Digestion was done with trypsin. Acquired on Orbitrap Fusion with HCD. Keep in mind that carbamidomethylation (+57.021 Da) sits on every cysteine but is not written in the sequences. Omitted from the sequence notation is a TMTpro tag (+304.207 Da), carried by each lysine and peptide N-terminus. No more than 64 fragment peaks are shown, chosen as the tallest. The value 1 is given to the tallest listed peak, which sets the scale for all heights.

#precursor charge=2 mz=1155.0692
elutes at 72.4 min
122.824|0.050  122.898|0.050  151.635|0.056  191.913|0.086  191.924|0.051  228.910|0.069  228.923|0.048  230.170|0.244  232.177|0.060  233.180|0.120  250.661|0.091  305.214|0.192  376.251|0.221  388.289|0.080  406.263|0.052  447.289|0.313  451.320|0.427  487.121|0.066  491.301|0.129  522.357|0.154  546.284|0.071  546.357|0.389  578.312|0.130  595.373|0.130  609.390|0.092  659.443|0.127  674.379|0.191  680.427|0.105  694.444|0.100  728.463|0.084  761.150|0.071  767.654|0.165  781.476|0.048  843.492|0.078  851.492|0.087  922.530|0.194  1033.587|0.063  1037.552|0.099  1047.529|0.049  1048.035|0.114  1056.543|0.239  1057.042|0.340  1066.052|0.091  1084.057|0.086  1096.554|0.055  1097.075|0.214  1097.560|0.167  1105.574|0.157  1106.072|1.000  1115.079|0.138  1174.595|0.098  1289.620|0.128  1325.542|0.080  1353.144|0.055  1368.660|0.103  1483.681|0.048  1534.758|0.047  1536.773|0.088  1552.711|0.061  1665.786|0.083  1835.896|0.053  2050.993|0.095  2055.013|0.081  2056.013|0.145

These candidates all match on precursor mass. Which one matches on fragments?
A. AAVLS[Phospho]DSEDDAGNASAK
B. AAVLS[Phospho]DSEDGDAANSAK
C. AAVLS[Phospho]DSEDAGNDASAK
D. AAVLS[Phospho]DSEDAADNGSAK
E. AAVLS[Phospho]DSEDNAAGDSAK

AAVLS[Phospho]DSEDDAGNASAK, labeled A. For the b and y ions, the match counts are 13 for A, 10 for B, 11 for C, 10 for D and 10 for E.

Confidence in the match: 99%
Fragment annotation: y1 at 451.320, y2 at 522.357, y3 at 609.390, y4 at 680.427, y6 at 851.492, y7 at 922.530, y8 at 1037.552, y11 at 1368.660, y12 at 1483.681, b1 at 376.251, b2 at 447.289, b3 at 546.357, b4 at 659.443, y13-H3PO4 at 1552.711, y14-H3PO4 at 1665.786, y16-H3PO4 at 1835.896, b5-H3PO4 at 728.463, b6-H3PO4 at 843.492, b9-H3PO4 at 1174.595, b10-H3PO4 at 1289.620, p-H3PO4^2+ at 1106.072, cleaved tag at 305.214